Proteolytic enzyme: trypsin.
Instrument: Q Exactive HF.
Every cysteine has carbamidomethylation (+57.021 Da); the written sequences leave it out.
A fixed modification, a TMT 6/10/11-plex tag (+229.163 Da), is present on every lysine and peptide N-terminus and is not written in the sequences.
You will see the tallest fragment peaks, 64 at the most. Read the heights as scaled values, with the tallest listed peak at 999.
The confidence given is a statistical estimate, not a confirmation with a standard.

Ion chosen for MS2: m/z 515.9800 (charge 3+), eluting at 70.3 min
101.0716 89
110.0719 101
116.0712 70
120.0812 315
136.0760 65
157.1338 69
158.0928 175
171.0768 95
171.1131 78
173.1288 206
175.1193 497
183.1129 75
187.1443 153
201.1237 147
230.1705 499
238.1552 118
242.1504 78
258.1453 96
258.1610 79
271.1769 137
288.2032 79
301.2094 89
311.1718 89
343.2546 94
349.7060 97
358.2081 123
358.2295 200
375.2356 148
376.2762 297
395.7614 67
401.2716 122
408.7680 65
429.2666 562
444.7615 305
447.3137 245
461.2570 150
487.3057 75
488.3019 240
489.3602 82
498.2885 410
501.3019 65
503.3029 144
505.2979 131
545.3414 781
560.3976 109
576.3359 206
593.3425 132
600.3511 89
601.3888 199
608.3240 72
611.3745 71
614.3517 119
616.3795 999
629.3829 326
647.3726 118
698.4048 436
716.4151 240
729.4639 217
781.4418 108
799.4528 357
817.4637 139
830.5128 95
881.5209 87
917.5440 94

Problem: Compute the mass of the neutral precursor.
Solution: From (m/z − 1.00728) × 3 we get 1544.918 Da.

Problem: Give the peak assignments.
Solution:
- y1 +R, 175.1193
- y2 +L, 288.2032
- y3 +S, 375.2356
- y5 +GL, 545.3414
- y6 +A, 616.3795
- y7 +L, 729.4639
- y8 +T, 830.5128
- y9 +S, 917.5440
- b1 +A, 301.2094
- b2 +G, 358.2295
- b3 +A, 429.2666
- b5 +SI, 629.3829
- b6 +S, 716.4151
- b7 +T, 817.4637
- y1-NH3, 158.0928
- y2-NH3, 271.1769
- y3-NH3, 358.2081
- y13-H2O++, 614.3517
- b4-H2O, 498.2885
- b5-H2O, 611.3745
- b6-H2O, 698.4048
- b7-H2O, 799.4528
- a3, 401.2716
- a5, 601.3888
- internal GL, 171.1131
- internal SI-CO, 173.1288
- internal SI-H2O, 183.1129
- internal SI, 201.1237
- internal LAG, 242.1504
- internal GLS, 258.1453
- cleaved tag, 230.1705

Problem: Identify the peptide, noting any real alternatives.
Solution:
* AGASISTLAGLSLR (0.99)

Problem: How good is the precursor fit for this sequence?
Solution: Compared with the calculated m/z (515.9769), the error amounts to +6.0 ppm.

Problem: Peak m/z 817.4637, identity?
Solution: The peak at m/z 817.4637 is assigned to b7, which represents the first 7 residues (AGASIST), charge 1+.

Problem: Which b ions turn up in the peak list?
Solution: b1, b2, b3, b5, b6 and b7.

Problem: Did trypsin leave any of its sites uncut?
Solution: No site was missed.